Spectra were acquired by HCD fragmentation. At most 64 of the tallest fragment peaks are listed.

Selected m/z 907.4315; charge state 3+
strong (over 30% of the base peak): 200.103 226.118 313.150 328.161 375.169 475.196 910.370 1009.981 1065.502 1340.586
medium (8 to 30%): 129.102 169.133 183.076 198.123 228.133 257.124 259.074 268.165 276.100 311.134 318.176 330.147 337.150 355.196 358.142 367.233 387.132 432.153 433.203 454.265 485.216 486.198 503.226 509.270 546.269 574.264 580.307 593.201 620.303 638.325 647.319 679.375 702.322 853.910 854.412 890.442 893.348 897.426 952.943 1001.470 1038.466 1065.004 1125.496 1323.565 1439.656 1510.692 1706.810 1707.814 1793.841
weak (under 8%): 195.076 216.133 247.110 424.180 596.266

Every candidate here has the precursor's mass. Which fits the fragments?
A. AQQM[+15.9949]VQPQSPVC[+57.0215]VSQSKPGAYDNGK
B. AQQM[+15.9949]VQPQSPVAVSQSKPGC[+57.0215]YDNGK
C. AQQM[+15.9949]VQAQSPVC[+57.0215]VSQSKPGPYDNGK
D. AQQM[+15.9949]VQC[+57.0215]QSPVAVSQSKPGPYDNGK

B fits best. The b and y ions that match come to 14 for A, 19 for B, 9 for C and 9 for D.

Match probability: 0.99
Interpreted peaks:
129.102 y1-18
183.076 b2-17
198.123 int QP-28
200.103 b2
216.133 int SK
226.118 int QP
228.133 int VQ
247.110 int M[+15.9949]V
257.124 int QQ
268.165 int PVA
276.100 int QM[+15.9949]
311.134 b3-17
313.150 int PQS
318.176 y3
328.161 b3
355.196 int SPVA
367.233 int PVAV
375.169 int QM[+15.9949]V
433.203 y4
454.265 int PVAVS
475.196 b4
503.226 int QQM[+15.9949]V
509.270 int PQSPV
546.269 a5
574.264 b5
580.307 int PQSPVA
593.201 int PGC[+57.0215]YD
596.266 y5
638.325 b6-64
702.322 b6
853.910 y16^2
854.412 y16^2 iso1
893.348 y8-17
897.426 y17^2
910.370 y8
952.943 y18-17^2
1001.470 y19-17^2
1009.981 y19^2
1038.466 y9
1065.004 y20-18^2
1065.502 y20-17^2
1125.496 y10
1323.565 y12-17
1340.586 y12
1439.656 y13
1510.692 y14
1706.810 y16
1707.814 y16 iso1
1793.841 y17